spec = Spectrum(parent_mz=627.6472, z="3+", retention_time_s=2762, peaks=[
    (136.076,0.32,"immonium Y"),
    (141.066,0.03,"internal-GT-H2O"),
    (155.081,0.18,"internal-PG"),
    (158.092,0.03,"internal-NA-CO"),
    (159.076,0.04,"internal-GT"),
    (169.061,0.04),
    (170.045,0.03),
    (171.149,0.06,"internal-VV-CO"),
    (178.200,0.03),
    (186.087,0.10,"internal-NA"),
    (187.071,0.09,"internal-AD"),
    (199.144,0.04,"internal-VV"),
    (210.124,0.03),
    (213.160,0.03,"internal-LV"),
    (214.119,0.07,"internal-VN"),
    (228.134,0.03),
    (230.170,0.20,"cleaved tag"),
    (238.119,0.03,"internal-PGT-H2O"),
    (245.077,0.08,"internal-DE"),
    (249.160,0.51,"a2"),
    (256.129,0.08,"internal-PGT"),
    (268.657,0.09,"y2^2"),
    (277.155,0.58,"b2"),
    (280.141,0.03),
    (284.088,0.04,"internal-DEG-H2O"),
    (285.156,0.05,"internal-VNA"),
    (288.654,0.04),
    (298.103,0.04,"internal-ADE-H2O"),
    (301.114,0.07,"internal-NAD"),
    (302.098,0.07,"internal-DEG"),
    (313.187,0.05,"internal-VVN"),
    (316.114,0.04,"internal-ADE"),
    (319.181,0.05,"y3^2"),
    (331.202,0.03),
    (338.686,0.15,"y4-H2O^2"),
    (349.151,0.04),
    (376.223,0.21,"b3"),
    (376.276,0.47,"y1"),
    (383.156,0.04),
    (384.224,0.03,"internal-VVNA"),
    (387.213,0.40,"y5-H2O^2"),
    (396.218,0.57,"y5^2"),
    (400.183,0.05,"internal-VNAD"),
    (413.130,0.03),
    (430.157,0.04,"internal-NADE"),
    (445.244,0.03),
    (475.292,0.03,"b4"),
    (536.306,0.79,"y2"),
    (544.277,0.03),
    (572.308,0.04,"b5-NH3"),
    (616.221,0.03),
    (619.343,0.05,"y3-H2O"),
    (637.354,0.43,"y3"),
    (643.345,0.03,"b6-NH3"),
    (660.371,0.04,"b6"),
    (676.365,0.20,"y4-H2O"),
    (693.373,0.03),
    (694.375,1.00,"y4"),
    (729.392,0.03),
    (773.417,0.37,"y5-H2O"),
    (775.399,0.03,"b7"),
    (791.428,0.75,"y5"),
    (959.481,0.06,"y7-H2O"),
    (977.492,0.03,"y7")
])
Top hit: YLVVNADEGEPGTC(cam)K(tmt)
Chance of being right: 99%
Precursor error: +0.5 ppm
Matched intensity: 94%
Backbone bonds with an ion: 11 of 14
Protein: NADH dehydrogenase [ubiquinone] flavoprotein 1, mitochondrial (Ndufv1, Q91YT0)
Organism: Mus musculus
Order not fixed by the main ion series: Y1-L2, N5-A6, G9-E10

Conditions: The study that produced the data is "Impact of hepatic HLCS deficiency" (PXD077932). The sample under study is from Mus musculus. Conditions of this sample: run type: fraction series; material: liver; genotype: Hlcs floxed; time: 24 h fasted; tmt mix: eGFP-injected control and iCre-injected Hlcs liver knockout; fraction: 12. For digestion, trypsin was used. Acquired on Orbitrap Fusion Lumos with HCD.